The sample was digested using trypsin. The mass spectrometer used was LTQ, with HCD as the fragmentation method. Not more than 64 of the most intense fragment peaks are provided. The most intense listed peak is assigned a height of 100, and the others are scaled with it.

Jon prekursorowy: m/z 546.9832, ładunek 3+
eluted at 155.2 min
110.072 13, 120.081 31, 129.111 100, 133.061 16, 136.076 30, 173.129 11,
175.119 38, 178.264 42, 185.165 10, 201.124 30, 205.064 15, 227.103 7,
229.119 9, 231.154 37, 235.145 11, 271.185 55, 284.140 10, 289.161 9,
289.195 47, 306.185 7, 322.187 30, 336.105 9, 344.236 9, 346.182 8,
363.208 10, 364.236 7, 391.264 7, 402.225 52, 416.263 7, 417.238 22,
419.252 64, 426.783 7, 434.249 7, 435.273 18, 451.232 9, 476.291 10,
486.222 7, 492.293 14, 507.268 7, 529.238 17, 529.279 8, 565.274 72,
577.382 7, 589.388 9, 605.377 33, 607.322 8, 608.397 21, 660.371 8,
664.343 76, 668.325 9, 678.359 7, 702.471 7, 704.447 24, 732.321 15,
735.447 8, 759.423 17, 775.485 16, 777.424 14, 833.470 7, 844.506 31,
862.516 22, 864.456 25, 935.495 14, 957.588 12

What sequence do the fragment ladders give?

From precursor m/z 546.9832 and charge 3+, the neutral mass comes to 1637.928 Da.

The y-ion series, read from the C-terminus, with a start of 19.018 (water plus a proton):
y1 175.119: +156.101 = R
y2 322.187: +147.068 = F
y3 451.232: +129.045 = E
y4 565.274: +114.042 = N
y5 664.343: +99.069 = V
y6 777.424: +113.081 = L/I
y7 864.456: +87.032 = S
y8 935.495: +71.039 = A
Gap from the last y ion to MH+: 703.44 = an unread stretch

b series, N-terminal residue first, counted from a proton (1.007):
b? 364.236: +363.229 = an unread stretch
b? 435.273: +71.037 = A
b? 492.293: +57.020 = G
b? 605.377: +113.084 = L/I
b? 704.447: +99.070 = V
b? 775.485: +71.038 = A
b? 862.516: +87.031 = S

These singly charged ions give only part of the sequence: (363.229 Da)AGLVASLVNEFR. I and L are not distinguished.

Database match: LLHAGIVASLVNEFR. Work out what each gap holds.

Gap 363.229 -> LLH (363.227)
Calculated mass 1637.925 Da; observed 1637.928 Da.

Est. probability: 0.99
Labelled peaks: {"H immonium": 110.072, "F immonium": 120.081, "y1": 175.119, "y2": 322.187, "b3": 364.236, "b4": 435.273, "y3": 451.232, "b5": 492.293, "y4": 565.274, "a6": 577.382, "b6": 605.377, "y5": 664.343, "b7": 704.447, "y6-18": 759.423, "b8": 775.485, "y6": 777.424, "b9-18": 844.506, "b9": 862.516, "y7": 864.456, "y8": 935.495, "b10-18": 957.588}